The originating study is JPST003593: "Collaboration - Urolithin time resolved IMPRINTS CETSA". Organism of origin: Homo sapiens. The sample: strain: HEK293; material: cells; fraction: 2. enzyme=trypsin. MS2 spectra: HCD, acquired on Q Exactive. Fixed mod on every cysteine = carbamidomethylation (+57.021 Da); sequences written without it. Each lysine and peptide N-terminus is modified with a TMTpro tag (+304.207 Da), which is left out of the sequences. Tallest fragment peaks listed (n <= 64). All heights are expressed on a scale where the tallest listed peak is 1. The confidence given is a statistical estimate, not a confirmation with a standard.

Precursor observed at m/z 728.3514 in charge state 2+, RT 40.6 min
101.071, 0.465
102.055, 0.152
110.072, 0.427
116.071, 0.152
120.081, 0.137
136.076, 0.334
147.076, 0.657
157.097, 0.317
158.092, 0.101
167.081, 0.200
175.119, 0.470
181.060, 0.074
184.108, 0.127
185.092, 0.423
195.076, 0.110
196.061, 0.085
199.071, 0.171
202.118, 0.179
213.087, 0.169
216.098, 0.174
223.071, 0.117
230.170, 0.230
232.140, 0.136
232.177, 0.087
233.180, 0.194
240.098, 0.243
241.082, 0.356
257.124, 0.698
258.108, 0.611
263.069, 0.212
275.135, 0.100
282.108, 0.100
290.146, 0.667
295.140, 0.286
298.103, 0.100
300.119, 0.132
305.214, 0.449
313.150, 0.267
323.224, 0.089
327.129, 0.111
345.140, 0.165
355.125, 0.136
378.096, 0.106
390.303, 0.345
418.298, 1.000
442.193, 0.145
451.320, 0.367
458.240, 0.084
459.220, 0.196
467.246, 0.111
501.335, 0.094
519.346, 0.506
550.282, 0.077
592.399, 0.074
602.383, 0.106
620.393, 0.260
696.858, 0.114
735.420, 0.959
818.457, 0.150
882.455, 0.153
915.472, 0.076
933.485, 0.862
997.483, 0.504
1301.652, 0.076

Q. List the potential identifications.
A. LTTDM[Oxidation]DPSQQ, 99%

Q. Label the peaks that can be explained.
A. 101.071: imm Q, 147.076: y1, 257.124: y2-18, 258.108: y2-17, 275.135: y2, 282.108: int DPS-18, 295.140: int PSQ-18, 300.119: int DPS, 305.214: cleaved tag, 313.150: int PSQ, 345.140: y3-17, 378.096: int DM[Oxidation]D, 390.303: a1, 418.298: b1, 442.193: y4-17, 459.220: y4, 501.335: b2-18, 519.346: b2, 592.399: a3, 602.383: b3-18, 620.393: b3, 735.420: b4, 818.457: b5-64, 882.455: b5, 933.485: b6-64, 997.483: b6

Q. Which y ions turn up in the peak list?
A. y1, y2 and y4.